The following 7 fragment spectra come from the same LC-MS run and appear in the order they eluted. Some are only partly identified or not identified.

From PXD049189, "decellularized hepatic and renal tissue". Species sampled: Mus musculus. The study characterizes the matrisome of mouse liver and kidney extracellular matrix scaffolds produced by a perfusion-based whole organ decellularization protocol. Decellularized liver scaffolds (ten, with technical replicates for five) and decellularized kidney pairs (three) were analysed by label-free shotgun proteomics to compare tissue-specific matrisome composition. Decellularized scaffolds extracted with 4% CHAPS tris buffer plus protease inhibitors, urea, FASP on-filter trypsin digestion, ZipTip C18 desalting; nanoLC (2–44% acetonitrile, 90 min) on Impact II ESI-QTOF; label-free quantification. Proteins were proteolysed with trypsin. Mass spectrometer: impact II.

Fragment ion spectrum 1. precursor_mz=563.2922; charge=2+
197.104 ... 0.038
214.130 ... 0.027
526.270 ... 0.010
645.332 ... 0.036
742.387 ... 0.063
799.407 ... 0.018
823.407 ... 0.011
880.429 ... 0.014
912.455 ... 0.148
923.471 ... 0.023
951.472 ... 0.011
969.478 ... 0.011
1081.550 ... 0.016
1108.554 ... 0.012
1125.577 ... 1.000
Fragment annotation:
645.33 y7
742.39 y8
799.41 y9
912.46 y10
214.13 b2
823.41 b9
880.43 b10
951.47 b11
526.27 y11-NH3^2
197.10 b2-NH3
923.47 a11
1125.58 precursor
Assignment: GRP[+15.9949]GPP[+15.9949]GTAGAR
Match confidence: fair

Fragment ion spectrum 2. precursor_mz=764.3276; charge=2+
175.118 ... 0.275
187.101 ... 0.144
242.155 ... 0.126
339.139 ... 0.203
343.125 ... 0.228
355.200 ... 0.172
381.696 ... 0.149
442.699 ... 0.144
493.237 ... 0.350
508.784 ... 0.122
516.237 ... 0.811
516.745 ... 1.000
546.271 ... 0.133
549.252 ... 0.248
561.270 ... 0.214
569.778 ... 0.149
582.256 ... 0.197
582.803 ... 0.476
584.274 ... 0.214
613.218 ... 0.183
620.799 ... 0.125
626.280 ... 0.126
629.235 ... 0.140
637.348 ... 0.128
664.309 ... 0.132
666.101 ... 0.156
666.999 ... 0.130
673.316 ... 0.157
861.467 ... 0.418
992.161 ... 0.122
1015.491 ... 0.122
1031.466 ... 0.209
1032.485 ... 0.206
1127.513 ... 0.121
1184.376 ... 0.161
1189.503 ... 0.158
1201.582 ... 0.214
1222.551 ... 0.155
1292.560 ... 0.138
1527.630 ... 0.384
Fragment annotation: none made
Assignment: none found

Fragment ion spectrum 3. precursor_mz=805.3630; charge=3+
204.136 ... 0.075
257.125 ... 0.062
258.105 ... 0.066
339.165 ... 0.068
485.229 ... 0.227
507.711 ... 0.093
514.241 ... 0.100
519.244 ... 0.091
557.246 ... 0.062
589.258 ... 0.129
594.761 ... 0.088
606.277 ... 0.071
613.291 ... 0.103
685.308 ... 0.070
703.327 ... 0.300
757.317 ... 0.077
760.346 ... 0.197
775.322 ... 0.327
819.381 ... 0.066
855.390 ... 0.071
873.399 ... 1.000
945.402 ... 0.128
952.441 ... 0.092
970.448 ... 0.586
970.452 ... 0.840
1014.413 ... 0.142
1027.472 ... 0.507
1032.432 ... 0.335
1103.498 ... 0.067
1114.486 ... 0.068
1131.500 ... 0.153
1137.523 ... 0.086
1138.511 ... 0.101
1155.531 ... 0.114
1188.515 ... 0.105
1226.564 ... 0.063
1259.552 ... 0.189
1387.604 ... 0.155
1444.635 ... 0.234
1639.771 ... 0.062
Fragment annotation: none made
Assignment: none found

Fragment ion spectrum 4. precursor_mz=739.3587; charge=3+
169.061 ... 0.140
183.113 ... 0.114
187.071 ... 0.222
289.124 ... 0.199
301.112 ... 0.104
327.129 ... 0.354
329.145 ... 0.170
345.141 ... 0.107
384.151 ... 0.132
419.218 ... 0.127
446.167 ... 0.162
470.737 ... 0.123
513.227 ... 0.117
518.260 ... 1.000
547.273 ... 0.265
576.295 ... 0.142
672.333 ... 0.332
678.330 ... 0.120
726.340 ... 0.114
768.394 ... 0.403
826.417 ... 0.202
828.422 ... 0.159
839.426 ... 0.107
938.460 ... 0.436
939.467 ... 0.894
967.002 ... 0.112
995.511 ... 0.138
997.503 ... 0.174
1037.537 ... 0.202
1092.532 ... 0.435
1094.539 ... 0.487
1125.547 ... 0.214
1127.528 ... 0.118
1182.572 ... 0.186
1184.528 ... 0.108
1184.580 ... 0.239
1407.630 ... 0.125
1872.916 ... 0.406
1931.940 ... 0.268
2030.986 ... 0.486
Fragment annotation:
768.39 y8
938.46 y10
518.26 y11^2
1092.53 y12
187.07 b2
345.14 b4
513.23 b6
726.34 b8
169.06 b2-H2O
327.13 b4-H2O
Assignment: GETGPAGRP[+15.9949]GEVGPP[+15.9949]GPP[+15.9949]GPAGEK
Match confidence: speculative

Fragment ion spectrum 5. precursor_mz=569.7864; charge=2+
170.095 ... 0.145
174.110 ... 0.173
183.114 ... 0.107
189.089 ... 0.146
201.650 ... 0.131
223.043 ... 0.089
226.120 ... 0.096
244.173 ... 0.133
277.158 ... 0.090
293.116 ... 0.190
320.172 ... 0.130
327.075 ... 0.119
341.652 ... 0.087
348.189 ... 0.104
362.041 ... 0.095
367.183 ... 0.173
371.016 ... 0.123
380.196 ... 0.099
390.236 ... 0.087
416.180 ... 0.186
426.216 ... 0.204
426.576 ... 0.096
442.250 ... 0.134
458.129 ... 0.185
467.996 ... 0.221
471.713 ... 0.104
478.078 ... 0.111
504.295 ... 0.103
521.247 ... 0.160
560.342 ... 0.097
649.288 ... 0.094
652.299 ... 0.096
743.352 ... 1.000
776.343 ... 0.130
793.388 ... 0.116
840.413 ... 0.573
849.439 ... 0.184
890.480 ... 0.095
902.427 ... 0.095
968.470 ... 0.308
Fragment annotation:
442.25 y4
743.35 y7
840.41 y8
968.47 y10
226.12 internal AGP
Assignment: GLAGPP[+15.9949]GMP[+15.9949]GPR
Match confidence: speculative

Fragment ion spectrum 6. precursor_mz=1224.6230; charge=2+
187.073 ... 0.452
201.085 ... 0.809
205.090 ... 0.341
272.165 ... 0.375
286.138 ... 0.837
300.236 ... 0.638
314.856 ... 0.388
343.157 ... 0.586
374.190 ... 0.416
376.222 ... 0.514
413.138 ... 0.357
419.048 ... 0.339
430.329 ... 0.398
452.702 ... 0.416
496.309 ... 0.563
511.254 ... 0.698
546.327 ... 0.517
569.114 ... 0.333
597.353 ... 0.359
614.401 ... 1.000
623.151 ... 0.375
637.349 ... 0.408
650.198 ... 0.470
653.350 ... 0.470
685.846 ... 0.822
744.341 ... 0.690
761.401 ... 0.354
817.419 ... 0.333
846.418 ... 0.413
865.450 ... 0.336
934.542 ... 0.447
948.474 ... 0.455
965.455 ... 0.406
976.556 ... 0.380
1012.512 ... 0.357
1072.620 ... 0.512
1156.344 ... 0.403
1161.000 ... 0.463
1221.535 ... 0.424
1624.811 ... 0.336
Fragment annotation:
376.22 y4
546.33 y6
761.40 y8
187.07 b2
286.14 b3
343.16 b4
846.42 y19-H2O^2
865.45 b10-H2O
Assignment: GEVGLP[+15.9949]GLSGPVGPP[+15.9949]GNP[+15.9949]GTNGLTGAK
Match confidence: speculative

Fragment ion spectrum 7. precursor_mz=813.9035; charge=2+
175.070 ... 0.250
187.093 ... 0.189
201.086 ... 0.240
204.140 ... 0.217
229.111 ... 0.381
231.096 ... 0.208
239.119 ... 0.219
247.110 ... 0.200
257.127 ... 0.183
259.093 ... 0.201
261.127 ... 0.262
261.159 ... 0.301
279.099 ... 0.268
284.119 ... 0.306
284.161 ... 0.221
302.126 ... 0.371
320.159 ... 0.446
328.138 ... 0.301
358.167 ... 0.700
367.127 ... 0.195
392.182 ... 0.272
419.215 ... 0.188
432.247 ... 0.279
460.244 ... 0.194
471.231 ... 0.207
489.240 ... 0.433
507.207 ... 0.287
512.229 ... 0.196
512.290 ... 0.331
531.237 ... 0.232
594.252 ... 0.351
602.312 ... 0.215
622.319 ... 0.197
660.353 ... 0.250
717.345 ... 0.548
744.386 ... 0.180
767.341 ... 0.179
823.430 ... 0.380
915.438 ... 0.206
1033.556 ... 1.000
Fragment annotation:
432.25 y4
660.35 y6
823.43 y7
1033.56 y9
175.07 b2
594.25 b5
460.24 y8-NH3^2
392.18 internal LYD
507.21 internal YDLD
717.35 internal PLYDLD
Assignment: SSQQYPLYDLDLGK
Match confidence: tentative